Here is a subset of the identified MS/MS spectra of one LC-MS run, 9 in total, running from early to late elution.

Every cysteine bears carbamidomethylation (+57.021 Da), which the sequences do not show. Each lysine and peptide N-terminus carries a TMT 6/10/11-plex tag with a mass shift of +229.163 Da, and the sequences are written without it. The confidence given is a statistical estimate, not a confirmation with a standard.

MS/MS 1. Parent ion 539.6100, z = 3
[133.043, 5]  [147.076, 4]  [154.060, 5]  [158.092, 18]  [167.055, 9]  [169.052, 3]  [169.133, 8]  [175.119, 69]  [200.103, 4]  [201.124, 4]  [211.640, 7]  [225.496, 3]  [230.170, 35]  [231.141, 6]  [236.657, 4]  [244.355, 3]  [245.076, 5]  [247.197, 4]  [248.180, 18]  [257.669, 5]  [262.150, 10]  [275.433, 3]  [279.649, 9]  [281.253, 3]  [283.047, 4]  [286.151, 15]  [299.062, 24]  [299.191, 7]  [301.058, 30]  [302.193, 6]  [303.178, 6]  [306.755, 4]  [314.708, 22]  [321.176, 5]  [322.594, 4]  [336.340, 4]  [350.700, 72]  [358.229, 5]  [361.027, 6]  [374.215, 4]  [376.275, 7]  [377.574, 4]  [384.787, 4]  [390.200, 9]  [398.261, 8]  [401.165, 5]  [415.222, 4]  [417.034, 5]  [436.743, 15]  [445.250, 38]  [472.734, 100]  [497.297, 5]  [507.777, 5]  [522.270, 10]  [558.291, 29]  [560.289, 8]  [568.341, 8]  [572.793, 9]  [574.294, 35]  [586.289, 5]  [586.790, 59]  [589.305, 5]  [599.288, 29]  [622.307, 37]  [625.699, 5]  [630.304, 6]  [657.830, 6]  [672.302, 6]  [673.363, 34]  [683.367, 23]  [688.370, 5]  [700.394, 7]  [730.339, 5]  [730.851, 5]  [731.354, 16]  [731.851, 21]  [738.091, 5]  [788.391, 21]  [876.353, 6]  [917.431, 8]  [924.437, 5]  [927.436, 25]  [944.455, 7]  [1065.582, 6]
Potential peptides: {"QRADEDVEAAQR": 0.99}
From protein: Differentially expressed in FDCP 6 homolog (DEF6, Q9H4E7) | Location: 520-531
Ion assignments:
158.09,y1-NH3
175.12,y1
200.10,int AQ
230.17,cleaved tag
245.08,int DE
257.67,b2++
286.15,y2-NH3
303.18,y2
350.70,b4++
358.23,b1
374.22,y3
415.22,b5++
445.25,y4
472.73,b6++
522.27,b7++
568.34,b3-NH3
574.29,y5
586.79,b8++
622.31,b9++
630.30,y11++
657.83,b10++
673.36,y6
683.37,b4-NH3
700.39,b4
788.39,y7
917.43,y8
927.44,b6-NH3
944.46,b6

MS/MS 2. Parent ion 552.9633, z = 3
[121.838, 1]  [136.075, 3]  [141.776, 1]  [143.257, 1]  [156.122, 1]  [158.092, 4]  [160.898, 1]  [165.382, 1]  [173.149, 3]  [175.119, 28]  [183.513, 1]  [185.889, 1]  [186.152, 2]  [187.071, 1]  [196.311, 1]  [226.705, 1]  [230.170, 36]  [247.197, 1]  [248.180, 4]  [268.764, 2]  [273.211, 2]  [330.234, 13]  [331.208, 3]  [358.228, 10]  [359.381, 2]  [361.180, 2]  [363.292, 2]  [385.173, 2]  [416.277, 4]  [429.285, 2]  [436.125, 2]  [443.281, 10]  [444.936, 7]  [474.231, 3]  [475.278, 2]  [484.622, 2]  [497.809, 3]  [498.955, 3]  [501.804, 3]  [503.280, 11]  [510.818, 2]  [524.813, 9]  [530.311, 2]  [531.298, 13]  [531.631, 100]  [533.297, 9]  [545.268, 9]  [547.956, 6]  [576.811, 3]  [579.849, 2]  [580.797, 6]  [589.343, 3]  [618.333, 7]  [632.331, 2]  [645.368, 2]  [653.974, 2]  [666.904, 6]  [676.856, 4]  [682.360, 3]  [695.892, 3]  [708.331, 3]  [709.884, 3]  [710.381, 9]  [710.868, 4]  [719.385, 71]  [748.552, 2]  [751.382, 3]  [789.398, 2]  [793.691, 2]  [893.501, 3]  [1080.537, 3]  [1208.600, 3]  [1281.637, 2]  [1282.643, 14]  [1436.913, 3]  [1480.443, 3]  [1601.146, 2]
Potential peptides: {"QM[Oxidation]SKYPSGER": 0.99}
Ion assignments:
136.08,immonium Y
158.09,y1-NH3
175.12,y1
230.17,cleaved tag
330.23,a1
358.23,b1
361.18,y3
475.28,b4++
531.63,parent-CH4SO+++
533.30,y7++
545.27,y5
576.81,y8++
708.33,y6
1281.64,y9-H2O
1282.64,y9-NH3

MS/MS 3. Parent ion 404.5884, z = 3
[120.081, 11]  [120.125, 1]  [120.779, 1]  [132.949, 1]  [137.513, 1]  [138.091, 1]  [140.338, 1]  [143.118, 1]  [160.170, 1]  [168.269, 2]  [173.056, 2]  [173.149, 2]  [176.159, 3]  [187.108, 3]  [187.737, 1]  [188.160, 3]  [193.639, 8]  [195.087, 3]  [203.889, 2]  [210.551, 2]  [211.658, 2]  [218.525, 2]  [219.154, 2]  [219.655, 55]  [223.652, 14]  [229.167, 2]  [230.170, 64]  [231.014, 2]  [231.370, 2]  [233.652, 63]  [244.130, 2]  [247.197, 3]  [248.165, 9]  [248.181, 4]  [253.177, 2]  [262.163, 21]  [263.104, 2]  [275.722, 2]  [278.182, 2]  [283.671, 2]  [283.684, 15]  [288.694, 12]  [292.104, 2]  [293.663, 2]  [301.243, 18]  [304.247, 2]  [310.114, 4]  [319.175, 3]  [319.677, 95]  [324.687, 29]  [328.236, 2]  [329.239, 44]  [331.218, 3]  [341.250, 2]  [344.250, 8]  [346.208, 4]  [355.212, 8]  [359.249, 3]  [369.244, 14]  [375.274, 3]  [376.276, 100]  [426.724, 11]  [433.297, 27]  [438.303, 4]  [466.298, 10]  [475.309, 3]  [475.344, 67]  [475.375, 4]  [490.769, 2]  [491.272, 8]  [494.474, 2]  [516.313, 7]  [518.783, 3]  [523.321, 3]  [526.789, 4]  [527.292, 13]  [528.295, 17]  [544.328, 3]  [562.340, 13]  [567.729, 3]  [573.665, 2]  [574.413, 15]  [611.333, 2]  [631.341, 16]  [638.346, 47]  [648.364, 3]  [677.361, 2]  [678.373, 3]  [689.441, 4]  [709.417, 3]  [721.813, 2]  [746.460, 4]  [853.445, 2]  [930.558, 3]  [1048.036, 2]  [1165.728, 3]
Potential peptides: {"VHGDVVK": 0.99}
From protein: Inositol 1,4,5-trisphosphate-gated calcium channel ITPR3 (ITPR3, Q14573) | Location: 111-117
Ion assignments:
173.06,int GD
195.09,int HG
230.17,cleaved tag
233.65,b2++
262.16,b3++
301.24,a1
310.11,int HGD
319.68,b4++
329.24,b1
359.25,y1-NH3
376.28,y1
438.30,a2
466.30,b2
475.34,y2
523.32,b3
574.41,y3
638.35,b4
689.44,y4
746.46,y5

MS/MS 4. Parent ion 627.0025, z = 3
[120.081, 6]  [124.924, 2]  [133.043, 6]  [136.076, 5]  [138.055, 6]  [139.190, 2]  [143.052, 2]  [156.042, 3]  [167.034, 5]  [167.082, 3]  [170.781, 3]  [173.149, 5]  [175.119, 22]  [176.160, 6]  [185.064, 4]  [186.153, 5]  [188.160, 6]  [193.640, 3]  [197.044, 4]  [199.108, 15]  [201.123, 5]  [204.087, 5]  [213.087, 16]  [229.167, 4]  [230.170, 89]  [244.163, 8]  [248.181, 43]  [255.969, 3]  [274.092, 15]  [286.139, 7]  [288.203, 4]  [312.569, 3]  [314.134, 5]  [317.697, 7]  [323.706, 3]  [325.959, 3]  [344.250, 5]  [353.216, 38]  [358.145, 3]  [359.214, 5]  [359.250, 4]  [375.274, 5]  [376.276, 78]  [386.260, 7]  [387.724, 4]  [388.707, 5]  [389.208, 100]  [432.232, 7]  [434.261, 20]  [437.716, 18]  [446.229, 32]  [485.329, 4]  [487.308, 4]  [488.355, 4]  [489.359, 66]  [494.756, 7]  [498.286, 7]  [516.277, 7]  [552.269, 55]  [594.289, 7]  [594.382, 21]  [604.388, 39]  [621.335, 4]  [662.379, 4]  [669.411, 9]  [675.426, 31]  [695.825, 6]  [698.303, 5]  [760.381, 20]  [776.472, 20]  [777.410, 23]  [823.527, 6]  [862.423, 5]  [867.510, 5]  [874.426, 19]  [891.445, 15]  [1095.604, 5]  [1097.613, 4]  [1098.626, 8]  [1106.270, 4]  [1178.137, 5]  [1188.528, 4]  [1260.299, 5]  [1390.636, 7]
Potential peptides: {"REFDNPDTADLK": 0.99}
From protein: RCC1 and BTB domain-containing protein 2 (RCBTB2, O95199) | Location: 386-397
Ion assignments:
120.08,immonium F
193.64,b1++
213.09,int PD
230.17,cleaved tag
314.13,int PDT
359.25,y1-NH3
376.28,y1
389.21,b4++
437.72,b5-NH3++
446.23,b5++
489.36,y2
494.76,b6++
498.29,b2-NH3
552.27,b7++
604.39,y3
621.34,parent-NH3+++
662.38,b3
675.43,y4
695.83,b10++
760.38,b4-NH3
776.47,y5
777.41,b4
874.43,b5-NH3
891.45,b5
1390.64,b10

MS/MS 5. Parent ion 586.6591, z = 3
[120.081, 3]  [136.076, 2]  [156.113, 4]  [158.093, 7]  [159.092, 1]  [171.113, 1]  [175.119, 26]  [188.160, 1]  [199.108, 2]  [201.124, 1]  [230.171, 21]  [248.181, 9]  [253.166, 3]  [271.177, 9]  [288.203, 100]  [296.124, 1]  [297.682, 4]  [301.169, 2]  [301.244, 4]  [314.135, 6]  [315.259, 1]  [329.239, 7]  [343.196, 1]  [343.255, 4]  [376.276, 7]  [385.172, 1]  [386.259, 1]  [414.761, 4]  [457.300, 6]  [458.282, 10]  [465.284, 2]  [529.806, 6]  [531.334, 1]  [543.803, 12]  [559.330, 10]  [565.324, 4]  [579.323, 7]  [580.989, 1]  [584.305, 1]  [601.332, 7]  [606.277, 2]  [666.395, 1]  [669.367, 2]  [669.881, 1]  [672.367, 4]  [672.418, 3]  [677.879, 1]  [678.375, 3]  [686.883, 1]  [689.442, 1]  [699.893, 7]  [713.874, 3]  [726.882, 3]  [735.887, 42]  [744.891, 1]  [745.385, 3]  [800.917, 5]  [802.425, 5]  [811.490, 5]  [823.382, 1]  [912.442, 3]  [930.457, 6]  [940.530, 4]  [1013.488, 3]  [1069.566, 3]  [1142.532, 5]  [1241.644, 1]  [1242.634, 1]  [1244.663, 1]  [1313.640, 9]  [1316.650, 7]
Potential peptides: {"VETLREEAPTDLR": 0.99}
From protein: BSD domain-containing protein 1 (BSDC1, Q9NW68) | Location: 354-366
Ion assignments:
158.09,y1-NH3
171.11,int PT-CO
175.12,y1
199.11,int PT
230.17,cleaved tag
271.18,y2-NH3
288.20,y2
296.12,int PTD-H2O
301.17,y5++
301.24,a1
314.14,int PTD
329.24,b1
385.17,int APTD
414.76,b5++
458.28,b2
531.33,a3
543.80,b7++
559.33,b3
579.32,b8++
580.99,parent-NH3+++
584.31,y5-NH3
601.33,y5
669.37,b10-H2O++
672.37,y6
672.42,b4
678.38,b10++
726.88,b11-H2O++
735.89,b11++
811.49,b5-NH3
912.44,y8-H2O
930.46,y8
940.53,b6-NH3
1069.57,b7-NH3

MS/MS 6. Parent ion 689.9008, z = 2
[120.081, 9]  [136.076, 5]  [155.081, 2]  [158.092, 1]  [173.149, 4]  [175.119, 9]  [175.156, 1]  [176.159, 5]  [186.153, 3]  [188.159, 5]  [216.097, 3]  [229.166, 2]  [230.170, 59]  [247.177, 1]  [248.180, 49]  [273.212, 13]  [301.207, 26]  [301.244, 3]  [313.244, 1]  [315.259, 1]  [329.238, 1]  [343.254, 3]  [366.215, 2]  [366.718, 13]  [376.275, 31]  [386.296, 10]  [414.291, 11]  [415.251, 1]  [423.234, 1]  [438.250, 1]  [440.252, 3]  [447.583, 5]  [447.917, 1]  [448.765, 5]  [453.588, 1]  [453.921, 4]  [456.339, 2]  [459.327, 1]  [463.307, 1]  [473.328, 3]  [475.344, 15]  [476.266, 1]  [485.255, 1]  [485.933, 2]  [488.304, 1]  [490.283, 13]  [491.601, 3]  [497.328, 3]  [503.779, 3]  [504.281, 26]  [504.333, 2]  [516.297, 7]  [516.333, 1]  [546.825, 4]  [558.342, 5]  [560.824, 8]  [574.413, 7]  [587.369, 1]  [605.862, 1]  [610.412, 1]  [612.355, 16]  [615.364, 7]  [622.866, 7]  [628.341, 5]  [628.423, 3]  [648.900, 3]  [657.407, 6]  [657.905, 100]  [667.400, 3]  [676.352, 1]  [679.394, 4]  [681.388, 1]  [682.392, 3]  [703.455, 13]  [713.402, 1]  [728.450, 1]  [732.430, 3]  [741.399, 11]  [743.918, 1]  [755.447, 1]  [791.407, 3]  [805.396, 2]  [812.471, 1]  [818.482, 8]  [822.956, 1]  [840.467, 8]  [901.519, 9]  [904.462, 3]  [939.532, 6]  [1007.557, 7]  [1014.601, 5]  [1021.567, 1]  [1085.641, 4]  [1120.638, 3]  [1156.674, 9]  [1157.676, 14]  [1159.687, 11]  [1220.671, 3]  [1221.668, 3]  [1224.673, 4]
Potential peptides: {"ALM[Oxidation]DEVVK": 0.90}
From protein: Phosphoglycerate kinase 1 (PGK1, P00558) | Location: 354-361
Ion assignments:
230.17,cleaved tag
273.21,a1
301.21,b1
376.28,y1
386.30,a2
414.29,b2
475.34,y2
497.33,b3-CH4SO
574.41,y3
612.36,b4-CH4SO
657.91,parent-CH4SO++
676.35,b4
681.39,parent-NH3++
703.46,y4
741.40,b5-CH4SO
805.40,b5
818.48,y5
840.47,b6-CH4SO
901.52,y6-CH4SO
904.46,b6
939.53,b7-CH4SO
1014.60,y7-CH4SO

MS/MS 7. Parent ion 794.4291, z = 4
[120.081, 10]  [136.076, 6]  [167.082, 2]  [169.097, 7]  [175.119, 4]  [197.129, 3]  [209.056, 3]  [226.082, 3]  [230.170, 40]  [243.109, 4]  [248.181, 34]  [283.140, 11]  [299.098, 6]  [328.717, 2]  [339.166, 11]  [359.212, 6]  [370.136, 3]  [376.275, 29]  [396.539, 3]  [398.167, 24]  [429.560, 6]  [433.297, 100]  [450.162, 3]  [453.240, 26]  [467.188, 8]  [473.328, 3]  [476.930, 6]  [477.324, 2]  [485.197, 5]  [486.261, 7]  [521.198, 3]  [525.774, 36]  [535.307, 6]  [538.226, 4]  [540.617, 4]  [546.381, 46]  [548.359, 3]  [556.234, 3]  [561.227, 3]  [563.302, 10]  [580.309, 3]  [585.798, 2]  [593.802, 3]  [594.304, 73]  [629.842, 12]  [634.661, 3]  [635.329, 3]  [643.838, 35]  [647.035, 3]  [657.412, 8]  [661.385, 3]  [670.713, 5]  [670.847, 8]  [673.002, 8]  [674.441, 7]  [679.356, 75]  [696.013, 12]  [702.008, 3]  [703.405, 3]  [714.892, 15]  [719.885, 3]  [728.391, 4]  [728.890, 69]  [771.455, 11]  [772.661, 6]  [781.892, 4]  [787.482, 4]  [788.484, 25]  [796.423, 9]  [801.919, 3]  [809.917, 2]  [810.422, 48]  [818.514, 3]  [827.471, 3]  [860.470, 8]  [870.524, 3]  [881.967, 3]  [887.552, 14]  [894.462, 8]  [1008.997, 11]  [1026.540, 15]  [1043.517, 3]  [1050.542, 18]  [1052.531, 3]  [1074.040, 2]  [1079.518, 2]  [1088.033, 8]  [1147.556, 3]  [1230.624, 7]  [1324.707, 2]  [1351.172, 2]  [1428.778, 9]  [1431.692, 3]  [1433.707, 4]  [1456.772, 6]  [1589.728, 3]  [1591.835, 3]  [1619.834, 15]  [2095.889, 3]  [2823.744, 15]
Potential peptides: {"IRYESGDHVAVYPANDSALVNQLGK": 0.99}
From protein: NADPH--cytochrome P450 reductase (POR, P16435) | Location: 312-336
Ion assignments:
136.08,immonium Y
169.10,int PA
230.17,cleaved tag
243.11,int NQ
283.14,int PAN
376.28,y1
396.54,b8+++
398.17,int PAND
429.56,b9+++
433.30,y2
453.24,b10+++
485.20,int PANDS
486.26,b11+++
525.77,b7++
540.62,b12+++
546.38,y3
556.23,int PANDSA
594.30,b8++
634.66,b15+++
635.33,b9-NH3++
643.84,b9++
657.41,y4-NH3
670.85,b10-NH3++
673.00,b16+++
674.44,y4
679.36,b10++
702.01,b17+++
719.89,b11-H2O++
728.89,b11++
771.46,y5-NH3
788.48,y5
810.42,b12++
870.52,y6-NH3
887.55,y6
894.46,b14++
1009.00,b16++
1043.52,b17-H2O++
1050.54,b7
1079.52,b18-NH3++
1088.03,b18++
1428.78,a11
1456.77,b11
1591.84,a12
1619.83,b12

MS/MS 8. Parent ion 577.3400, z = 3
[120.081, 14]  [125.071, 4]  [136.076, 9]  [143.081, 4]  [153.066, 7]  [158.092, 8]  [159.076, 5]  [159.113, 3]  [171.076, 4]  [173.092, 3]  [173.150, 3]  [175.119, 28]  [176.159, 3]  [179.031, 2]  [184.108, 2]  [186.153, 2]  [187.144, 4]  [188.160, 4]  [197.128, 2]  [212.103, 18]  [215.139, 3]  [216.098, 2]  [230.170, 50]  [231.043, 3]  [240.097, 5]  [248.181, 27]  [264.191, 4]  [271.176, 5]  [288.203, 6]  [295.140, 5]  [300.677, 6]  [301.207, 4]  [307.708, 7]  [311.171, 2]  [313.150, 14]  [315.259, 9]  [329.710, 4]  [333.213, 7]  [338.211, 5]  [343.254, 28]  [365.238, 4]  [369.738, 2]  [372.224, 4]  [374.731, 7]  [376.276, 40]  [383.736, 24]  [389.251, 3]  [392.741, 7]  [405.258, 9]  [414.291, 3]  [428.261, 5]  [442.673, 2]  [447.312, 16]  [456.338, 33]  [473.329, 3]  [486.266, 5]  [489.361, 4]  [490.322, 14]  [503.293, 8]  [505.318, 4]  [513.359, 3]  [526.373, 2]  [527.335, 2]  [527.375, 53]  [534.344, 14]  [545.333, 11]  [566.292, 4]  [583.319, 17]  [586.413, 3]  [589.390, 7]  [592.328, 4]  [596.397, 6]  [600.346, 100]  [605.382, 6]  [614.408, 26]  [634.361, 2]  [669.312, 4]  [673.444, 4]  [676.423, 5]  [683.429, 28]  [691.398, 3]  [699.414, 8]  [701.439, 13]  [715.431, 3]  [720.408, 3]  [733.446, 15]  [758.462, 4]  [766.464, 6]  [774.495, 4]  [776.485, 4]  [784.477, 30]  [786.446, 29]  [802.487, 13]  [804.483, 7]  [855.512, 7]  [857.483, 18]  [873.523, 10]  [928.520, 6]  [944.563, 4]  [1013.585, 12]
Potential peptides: {"LLASSTAASVPNTLR": 0.99}
From protein: Sialoadhesin (SIGLEC1, Q9BZZ2) | Location: 1211-1225
Ion assignments:
143.08,int AA
158.09,y1-NH3
159.08,int AS
173.09,int TA
175.12,y1
184.11,int PN-CO
187.14,int TL-CO
197.13,int VP
212.10,int PN
215.14,int TL
216.10,int NT
230.17,cleaved tag
271.18,y2-NH3
288.20,y2
295.14,int PNT-H2O
300.68,y5++
311.17,int VPN
313.15,int PNT
315.26,a1
343.25,b1
372.22,y3-NH3
389.25,y3
456.34,b2
486.27,y4-NH3
503.29,y4
527.38,b3
583.32,y5-NH3
586.41,a4
596.40,b4-H2O
600.35,y5
614.41,b4
673.44,a5
683.43,b5-H2O
699.41,y6
701.44,b5
774.50,a6
784.48,b6-H2O
786.45,y7
802.49,b6
855.51,b7-H2O
857.48,y8
873.52,b7
928.52,y9
944.56,b8
1013.59,b9-H2O

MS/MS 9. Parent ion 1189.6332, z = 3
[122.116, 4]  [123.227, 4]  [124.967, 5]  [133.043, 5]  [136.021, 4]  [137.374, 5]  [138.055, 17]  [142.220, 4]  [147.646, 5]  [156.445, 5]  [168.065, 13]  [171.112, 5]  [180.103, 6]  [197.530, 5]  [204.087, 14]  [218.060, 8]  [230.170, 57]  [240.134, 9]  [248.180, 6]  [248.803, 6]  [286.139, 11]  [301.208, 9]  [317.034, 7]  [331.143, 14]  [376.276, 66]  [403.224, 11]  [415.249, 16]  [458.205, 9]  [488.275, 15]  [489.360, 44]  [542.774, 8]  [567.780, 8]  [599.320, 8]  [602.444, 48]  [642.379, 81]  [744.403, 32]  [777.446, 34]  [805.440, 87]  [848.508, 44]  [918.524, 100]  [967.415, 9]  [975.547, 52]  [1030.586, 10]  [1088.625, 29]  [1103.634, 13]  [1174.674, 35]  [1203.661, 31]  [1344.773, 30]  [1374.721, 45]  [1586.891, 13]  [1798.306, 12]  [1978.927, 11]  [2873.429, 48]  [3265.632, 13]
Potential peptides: {"ANLNYIGLDGNIGCLVNGAGLAM[Oxidation]ATMDIIK": 0.90}
From protein: Succinate--CoA ligase [ADP-forming] subunit beta, mitochondrial (SUCLA2, Q9P2R7) | Location: 307-336
Ion assignments:
133.04,immonium C(cam)
171.11,int IG
218.06,int GC
230.17,cleaved tag
286.14,int GLD
301.21,b1
331.14,int IGC
376.28,y1
415.25,b2
489.36,y2
602.44,y3
642.38,b4
777.45,a5
805.44,b5
848.51,y5
918.52,b6
975.55,b7
1088.63,b8
1103.63,y8-CH4SO
1174.67,y9-CH4SO
1203.66,b9
1344.77,y11-CH4SO
1374.72,b11

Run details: The specimen is from Homo sapiens. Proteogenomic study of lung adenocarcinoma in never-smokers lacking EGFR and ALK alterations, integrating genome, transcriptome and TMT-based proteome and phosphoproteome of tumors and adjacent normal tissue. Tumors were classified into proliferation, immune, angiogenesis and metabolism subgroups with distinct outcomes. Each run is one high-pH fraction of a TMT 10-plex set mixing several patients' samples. Conditions of this sample: material: lung tissue; clinical group: never-smoker lung adenocarcinoma without EGFR or ALK alteration; extract: tryptic peptides, high-pH reversed-phase fraction, global proteome; fraction: 19. Protease used: trypsin. Mass spectrometer Q Exactive, fragmentation HCD.